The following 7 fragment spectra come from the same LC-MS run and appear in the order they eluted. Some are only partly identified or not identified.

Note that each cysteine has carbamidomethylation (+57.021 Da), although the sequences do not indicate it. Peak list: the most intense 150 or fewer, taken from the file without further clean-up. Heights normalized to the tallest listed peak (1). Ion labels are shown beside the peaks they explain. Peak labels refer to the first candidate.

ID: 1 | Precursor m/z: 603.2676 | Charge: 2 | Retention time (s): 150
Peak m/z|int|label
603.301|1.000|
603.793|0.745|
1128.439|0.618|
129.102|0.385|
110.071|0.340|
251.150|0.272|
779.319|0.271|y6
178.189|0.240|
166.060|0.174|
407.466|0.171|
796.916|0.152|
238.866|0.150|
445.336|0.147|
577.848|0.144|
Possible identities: {"TIPDDTPMCR": "60%", "another sequence or form": "40%"}

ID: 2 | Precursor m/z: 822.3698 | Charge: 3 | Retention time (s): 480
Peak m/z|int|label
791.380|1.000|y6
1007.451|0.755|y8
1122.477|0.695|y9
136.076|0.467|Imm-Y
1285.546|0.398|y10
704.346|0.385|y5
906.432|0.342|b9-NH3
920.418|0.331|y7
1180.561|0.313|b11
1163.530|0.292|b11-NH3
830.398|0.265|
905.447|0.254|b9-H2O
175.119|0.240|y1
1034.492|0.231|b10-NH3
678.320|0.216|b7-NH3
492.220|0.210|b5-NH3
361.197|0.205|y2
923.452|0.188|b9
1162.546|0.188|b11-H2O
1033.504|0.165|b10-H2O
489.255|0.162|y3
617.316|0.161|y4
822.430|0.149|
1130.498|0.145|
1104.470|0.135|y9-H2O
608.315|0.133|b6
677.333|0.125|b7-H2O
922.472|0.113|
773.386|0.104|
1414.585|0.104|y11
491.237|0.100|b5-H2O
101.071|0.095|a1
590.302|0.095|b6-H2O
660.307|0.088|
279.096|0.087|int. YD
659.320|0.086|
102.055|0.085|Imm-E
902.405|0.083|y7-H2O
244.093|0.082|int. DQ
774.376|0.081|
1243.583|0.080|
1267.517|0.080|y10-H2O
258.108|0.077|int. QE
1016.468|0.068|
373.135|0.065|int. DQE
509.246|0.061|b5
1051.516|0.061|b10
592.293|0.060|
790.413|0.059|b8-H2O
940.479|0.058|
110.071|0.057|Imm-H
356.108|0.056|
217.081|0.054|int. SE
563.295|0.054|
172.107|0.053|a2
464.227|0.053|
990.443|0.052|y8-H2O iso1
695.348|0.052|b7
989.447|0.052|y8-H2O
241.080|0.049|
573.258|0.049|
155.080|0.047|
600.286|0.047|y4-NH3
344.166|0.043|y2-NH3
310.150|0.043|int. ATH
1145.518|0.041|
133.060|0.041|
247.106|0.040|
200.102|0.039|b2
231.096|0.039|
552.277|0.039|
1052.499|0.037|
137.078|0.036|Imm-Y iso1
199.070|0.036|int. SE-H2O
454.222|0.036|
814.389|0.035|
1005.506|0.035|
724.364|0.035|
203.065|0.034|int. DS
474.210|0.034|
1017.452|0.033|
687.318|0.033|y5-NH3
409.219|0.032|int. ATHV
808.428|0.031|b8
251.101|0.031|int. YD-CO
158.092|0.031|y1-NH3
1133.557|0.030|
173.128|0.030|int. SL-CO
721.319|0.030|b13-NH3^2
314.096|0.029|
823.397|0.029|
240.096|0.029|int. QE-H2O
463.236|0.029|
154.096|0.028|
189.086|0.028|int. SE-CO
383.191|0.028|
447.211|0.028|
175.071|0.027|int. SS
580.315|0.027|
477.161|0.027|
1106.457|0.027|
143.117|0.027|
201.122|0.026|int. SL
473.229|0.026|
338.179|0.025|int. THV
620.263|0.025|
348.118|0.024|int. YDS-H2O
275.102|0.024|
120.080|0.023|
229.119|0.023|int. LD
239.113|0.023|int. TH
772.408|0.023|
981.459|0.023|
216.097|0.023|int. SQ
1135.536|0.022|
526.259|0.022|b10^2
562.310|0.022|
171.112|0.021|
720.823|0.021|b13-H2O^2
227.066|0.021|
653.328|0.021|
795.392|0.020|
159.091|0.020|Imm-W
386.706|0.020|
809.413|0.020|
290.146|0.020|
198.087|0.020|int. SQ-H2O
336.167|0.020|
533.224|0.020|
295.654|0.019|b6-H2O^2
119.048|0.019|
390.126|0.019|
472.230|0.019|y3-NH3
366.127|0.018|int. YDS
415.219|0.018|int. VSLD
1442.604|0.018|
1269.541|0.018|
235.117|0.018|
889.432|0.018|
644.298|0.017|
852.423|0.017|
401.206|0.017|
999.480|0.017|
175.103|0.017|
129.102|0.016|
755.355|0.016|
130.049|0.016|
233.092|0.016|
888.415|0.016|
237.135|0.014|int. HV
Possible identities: {"QAATHVSLDQEYDSESSQQWR": "99%"}

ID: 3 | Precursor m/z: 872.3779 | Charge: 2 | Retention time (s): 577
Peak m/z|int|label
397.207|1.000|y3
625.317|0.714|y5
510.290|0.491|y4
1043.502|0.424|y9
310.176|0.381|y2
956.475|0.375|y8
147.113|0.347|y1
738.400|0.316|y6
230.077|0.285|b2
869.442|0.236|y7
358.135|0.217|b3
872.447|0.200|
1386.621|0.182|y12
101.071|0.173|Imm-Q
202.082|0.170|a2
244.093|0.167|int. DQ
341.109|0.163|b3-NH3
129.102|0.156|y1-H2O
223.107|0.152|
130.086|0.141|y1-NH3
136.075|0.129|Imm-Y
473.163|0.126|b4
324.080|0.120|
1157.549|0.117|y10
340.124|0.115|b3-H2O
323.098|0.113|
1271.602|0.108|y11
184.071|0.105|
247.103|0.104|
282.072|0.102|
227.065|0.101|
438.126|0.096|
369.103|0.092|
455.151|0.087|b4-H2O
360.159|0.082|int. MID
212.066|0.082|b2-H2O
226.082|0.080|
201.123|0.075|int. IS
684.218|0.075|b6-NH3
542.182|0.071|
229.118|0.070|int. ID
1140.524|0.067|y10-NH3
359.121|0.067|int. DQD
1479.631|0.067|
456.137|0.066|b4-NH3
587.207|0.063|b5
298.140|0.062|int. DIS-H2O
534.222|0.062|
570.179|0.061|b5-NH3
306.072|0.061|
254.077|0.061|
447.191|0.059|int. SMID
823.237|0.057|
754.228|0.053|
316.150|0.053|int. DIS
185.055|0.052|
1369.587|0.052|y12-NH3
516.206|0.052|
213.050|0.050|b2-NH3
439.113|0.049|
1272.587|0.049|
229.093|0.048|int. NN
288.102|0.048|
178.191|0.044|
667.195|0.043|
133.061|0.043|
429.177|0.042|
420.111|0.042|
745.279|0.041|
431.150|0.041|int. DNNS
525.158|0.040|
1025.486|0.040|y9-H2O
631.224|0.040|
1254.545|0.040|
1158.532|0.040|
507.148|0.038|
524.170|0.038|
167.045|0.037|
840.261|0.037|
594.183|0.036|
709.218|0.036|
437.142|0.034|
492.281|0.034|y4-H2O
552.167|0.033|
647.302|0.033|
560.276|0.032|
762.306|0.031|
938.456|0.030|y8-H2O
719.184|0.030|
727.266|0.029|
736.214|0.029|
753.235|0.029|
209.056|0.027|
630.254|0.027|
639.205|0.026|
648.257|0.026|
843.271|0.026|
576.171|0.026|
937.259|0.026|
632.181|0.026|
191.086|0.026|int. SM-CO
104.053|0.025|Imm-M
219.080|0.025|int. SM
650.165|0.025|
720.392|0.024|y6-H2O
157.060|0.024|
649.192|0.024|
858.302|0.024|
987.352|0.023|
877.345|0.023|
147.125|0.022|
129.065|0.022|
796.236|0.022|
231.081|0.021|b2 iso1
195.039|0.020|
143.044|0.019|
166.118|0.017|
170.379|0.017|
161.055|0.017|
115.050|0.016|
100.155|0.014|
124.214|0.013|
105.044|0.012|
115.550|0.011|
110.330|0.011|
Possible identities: {"NDQDNNSSMIDISYK": "99%"}

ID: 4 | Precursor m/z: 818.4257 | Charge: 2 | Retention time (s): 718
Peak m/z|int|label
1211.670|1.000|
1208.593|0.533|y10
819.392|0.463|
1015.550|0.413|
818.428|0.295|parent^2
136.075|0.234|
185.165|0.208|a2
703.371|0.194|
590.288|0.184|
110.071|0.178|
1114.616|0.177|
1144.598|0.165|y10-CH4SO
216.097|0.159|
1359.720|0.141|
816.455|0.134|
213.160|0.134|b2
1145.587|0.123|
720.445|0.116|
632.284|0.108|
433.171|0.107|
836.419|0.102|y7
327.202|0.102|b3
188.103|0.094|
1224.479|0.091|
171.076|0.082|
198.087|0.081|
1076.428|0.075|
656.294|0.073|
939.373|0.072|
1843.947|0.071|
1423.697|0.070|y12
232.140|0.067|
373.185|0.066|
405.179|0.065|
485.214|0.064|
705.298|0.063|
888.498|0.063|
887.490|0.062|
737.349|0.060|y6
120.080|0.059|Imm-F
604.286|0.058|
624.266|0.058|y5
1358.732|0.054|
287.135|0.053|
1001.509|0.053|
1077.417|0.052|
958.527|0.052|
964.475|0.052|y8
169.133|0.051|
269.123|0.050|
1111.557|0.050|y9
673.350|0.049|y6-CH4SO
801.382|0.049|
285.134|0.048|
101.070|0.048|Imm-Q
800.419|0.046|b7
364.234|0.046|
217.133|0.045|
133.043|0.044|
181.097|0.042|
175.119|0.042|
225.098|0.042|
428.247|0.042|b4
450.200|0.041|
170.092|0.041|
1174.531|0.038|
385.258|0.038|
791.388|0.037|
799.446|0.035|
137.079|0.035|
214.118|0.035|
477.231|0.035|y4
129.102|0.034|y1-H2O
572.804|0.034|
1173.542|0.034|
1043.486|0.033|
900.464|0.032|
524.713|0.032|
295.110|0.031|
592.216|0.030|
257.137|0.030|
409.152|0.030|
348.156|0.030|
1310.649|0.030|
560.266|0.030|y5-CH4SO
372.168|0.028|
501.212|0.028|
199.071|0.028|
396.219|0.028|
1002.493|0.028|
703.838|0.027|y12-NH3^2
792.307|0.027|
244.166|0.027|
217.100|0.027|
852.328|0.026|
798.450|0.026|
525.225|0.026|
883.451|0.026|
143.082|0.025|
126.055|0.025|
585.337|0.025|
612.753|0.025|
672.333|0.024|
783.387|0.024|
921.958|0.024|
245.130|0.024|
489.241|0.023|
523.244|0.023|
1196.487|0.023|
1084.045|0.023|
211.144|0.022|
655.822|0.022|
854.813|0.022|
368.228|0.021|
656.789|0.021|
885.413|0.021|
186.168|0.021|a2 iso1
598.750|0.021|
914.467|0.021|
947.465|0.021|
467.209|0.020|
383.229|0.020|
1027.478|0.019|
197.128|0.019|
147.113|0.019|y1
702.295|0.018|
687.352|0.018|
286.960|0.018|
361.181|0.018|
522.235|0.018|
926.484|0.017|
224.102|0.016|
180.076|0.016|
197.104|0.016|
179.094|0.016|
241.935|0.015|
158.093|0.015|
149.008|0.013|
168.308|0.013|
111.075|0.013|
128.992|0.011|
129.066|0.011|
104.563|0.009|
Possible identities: {"IVNTPFQVLM(+15.99)NSEK": "99%"}

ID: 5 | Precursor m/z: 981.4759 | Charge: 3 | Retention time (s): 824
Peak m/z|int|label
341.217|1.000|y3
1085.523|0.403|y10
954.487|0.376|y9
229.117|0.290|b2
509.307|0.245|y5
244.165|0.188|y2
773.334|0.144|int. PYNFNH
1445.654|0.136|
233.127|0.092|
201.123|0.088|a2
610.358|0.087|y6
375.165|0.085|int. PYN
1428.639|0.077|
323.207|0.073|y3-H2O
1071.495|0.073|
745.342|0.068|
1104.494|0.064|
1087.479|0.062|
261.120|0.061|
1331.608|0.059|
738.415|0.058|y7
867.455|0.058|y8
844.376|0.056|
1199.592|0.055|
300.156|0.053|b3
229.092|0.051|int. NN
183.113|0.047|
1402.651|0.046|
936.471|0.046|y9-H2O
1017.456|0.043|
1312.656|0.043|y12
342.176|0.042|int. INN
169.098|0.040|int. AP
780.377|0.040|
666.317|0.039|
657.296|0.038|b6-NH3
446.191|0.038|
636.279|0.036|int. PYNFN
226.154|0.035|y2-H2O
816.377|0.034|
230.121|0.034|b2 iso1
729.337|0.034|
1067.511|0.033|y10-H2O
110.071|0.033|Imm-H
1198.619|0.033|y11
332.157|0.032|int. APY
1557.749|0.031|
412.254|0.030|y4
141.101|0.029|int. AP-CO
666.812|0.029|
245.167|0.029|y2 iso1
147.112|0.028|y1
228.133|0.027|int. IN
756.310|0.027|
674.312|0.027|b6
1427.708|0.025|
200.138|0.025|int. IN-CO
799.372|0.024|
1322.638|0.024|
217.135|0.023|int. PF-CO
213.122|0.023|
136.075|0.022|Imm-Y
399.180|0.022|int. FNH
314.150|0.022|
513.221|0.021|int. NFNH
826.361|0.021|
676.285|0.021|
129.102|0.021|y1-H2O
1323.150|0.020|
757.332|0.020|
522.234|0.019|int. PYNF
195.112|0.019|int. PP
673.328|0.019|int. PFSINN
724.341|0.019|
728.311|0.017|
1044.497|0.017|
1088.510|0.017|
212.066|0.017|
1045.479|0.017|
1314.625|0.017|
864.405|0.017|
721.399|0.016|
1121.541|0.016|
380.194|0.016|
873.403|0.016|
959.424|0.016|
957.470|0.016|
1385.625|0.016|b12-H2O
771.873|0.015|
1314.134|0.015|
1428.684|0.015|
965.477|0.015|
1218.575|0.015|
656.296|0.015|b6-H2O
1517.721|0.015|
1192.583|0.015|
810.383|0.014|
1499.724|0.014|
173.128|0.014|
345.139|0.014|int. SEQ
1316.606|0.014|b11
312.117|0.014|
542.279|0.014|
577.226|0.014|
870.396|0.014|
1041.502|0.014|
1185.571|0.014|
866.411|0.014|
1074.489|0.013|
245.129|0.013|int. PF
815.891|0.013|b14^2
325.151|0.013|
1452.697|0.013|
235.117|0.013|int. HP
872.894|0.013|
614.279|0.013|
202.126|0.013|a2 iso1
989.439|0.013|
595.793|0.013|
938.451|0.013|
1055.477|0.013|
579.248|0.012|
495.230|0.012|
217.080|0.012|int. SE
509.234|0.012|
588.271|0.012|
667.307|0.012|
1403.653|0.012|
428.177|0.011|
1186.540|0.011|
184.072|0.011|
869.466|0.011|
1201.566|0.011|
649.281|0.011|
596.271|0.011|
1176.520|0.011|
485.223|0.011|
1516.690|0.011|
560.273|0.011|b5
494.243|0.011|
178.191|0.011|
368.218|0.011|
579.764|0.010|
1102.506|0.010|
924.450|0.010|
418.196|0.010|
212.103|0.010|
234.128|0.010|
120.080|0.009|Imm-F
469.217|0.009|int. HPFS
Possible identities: {"LDAPYNFNHPFSINNLMSEQTPAPPK": "99%"}

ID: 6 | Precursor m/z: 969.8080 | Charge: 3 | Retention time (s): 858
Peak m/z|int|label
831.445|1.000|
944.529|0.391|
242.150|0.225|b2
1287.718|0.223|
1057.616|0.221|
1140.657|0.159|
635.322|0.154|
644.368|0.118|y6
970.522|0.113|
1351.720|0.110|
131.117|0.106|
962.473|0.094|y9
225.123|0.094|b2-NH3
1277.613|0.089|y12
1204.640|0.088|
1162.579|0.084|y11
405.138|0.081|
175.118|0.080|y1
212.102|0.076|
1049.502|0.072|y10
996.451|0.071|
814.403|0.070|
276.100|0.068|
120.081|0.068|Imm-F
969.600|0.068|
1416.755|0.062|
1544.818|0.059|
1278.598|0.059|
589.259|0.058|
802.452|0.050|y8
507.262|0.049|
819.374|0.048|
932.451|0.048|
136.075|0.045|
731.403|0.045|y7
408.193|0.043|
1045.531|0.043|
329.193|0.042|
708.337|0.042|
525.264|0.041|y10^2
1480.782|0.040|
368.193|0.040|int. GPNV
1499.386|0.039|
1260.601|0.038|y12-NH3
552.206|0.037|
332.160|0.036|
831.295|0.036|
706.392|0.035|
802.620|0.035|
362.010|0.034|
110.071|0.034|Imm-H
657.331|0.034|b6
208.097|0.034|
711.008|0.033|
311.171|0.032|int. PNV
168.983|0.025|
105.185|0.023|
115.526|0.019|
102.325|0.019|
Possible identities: {"IQFGPNVNFVFETHDLSCASPATISR": "90%"}

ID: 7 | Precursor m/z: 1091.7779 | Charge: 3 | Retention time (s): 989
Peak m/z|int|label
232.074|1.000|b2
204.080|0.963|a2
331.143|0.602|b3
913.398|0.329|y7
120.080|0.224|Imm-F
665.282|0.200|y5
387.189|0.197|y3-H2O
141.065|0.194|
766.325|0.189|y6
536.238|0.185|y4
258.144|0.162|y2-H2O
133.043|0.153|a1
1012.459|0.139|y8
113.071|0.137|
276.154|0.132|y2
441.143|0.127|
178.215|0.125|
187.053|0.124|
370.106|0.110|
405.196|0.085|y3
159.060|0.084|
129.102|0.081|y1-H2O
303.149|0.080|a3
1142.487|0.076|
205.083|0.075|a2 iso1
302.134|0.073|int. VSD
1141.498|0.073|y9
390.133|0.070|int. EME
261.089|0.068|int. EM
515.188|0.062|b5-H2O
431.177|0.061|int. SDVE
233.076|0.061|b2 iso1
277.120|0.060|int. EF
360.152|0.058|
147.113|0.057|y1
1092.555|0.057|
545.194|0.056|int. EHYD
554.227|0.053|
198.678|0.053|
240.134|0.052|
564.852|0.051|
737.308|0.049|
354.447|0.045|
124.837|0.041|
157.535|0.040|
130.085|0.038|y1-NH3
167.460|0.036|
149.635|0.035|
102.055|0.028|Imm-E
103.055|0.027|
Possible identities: {"CAVSDVEM(+15.99)QEHYDEFFEEVFTEMEEK": "90%"}

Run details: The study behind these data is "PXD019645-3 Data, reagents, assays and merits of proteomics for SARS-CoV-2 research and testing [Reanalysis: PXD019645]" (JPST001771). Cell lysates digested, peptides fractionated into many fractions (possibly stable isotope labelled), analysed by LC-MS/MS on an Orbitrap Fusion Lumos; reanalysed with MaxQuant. Experimental condition: material: cells. Digestion was done with trypsin. Run on Orbitrap Fusion Lumos.